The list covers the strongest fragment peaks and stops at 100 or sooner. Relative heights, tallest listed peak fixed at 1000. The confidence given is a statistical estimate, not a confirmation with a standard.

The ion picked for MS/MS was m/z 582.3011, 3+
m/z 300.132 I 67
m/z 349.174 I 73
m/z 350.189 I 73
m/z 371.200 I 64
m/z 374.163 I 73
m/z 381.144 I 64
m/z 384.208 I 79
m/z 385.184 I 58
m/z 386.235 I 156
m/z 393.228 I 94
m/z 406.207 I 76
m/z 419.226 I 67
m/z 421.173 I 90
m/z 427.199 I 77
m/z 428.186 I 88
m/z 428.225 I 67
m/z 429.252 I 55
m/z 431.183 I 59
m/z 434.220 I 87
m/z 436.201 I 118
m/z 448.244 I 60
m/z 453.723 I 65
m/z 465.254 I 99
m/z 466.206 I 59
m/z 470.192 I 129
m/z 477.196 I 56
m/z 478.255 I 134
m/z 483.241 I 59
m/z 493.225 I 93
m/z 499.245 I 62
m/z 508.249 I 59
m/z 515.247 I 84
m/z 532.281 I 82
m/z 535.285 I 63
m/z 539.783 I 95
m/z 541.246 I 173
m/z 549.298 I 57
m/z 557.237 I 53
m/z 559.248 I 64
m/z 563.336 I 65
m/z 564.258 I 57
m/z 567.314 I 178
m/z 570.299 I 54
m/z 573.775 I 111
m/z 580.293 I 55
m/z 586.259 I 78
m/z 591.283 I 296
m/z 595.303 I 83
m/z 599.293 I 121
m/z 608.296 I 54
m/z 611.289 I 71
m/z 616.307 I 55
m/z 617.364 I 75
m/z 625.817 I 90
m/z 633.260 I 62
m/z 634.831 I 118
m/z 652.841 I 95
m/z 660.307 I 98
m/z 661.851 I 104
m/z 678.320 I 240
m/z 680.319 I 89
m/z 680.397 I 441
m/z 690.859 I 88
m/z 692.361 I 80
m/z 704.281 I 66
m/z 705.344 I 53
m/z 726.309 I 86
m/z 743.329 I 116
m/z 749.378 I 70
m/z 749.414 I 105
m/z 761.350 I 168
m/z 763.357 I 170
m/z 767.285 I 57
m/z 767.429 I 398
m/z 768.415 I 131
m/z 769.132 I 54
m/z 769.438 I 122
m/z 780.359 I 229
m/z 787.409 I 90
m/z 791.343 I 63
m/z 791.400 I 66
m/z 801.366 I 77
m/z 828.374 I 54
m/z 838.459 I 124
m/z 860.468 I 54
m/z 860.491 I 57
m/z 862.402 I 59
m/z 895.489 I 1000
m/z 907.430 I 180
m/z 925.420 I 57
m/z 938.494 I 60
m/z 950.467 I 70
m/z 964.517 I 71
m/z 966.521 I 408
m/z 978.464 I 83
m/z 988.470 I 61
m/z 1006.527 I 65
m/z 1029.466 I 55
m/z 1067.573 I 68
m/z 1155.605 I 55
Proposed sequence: YKGGAGGSTAGASLYEKK (99%)
Modifications: none; Molecular formula: C76H121N21O26; Explained intensity: 43%; From protein: Fructose-bisphosphate aldolase 2 (ALDO2, P49577); Organism: Plasmodium berghei; Observed mass: 1743.881 Da
Peak labels:
- y8, 895.489
- y5, 680.397
- y9, 966.521
- y6, 767.429
- b7, 591.283
- b8, 678.320
- b11, 907.430
- y4, 567.314
- b9-H2O, 761.350
- y3-H2O, 386.235
- y7, 838.459
- y13 2+, 634.831
- y6-H2O, 749.414
- b8-H2O, 660.307
- internal SLYE, 493.225
- y13-H2O 2+, 625.817
- b12, 978.464
- b4, 406.207
- a12, 950.467
- y10, 1067.573
- y17 2+, 791.400
- y8 2+, 448.244
- y4-H2O, 549.298

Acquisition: The protease here was trypsin.